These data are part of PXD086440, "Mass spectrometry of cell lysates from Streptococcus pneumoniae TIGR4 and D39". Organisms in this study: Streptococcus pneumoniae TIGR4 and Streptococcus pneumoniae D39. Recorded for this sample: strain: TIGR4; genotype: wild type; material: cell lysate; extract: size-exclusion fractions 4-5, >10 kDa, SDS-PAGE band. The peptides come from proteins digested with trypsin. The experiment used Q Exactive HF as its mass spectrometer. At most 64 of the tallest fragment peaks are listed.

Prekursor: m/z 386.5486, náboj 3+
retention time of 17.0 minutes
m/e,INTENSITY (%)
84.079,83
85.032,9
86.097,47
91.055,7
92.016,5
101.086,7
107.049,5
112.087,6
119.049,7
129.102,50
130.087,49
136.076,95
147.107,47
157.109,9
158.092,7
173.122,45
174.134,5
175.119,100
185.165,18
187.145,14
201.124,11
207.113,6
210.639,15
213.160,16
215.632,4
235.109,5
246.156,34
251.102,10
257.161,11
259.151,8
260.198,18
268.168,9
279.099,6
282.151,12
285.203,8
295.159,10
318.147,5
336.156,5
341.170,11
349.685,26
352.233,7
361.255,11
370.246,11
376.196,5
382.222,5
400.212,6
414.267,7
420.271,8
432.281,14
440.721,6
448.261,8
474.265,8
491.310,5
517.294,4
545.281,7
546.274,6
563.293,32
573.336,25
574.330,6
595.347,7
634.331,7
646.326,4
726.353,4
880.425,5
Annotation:
  260.20 y2 +LK
  432.28 y4 +AT
  595.35 y5 +Y
  285.20 b2 +RK
  448.26 b3 +Y
  563.29 b4 +D
  282.15 b4++
  726.35 b5 +Y
  129.10 y1-H2O
  130.09 y1-NH3
  414.27 y4-H2O
  215.63 b3-H2O++
  545.28 b4-H2O
  546.27 b4-NH3
  880.43 b7-H2O
  440.72 b7-H2O++
  420.27 a3
  318.15 int YAT-H2O
  336.16 int YAT
  84.08 imm(K-NH3)
  86.10 imm(L/I)
  112.09 imm(R-NH3)
  136.08 imm(Y)
Assignment: RKYDYATLK
Confidence: 99%
Precursor error: -0.1 ppm
Measured neutral mass: 1156.624 Da
Residues whose order the peaks leave open: R1-K2, A6-T7, L8-K9